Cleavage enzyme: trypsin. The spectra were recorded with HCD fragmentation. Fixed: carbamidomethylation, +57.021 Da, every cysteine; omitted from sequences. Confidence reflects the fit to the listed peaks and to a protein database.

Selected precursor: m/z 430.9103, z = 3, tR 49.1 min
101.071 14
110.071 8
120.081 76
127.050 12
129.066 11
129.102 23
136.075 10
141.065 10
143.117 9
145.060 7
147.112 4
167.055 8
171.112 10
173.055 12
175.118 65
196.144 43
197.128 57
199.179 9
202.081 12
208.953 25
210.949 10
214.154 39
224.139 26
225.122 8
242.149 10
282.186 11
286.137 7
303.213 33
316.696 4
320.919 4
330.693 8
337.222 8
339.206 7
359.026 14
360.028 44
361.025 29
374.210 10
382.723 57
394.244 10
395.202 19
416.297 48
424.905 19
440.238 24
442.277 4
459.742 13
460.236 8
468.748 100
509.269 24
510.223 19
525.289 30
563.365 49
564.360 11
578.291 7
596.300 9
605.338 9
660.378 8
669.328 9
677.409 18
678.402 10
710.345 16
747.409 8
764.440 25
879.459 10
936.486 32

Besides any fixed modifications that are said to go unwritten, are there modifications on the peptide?
None.

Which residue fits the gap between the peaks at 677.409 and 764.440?
A residue mass of 87.032, that of serine (S), matches the observed gap of 87.031.

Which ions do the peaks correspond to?
175.118 y1 +R; 303.213 y2 +K; 416.297 y3 +L; 563.365 y4 +F; 282.186 y4^2+; 677.409 y5 +N; 339.206 y5^2+; 764.440 y6 +S; 382.723 y6^2+; 879.459 y7 +D; 440.238 y7^2+; 936.486 y8 +G; 468.748 y8^2+; 525.289 y9^2+ +L; 242.149 b2 +QL; 660.378 y5-17; 330.693 y5-17^2+; 747.409 y6-17; 374.210 y6-17^2+; 459.742 y8-18^2+; 460.236 y8-17^2+; 224.139 b2-18; 225.122 b2-17; 337.222 b3-18; 394.244 b4-18; 509.269 b5-18; 596.300 b6-18; 710.345 b7-18; 101.071 a1; 214.154 a2; 424.905 prec-18^3+; 143.117 int. LG-28; 145.060 int. GD-28; 171.112 int. LG; 173.055 int. GD; 202.081 int. SN; 286.137 int. LGD; 120.081 imm F

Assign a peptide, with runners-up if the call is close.
QLLGDSNFLKR - 0.99

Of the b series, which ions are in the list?
b2.

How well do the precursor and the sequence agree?
That is an error of -0.1 ppm, since the calculated m/z is 430.9103.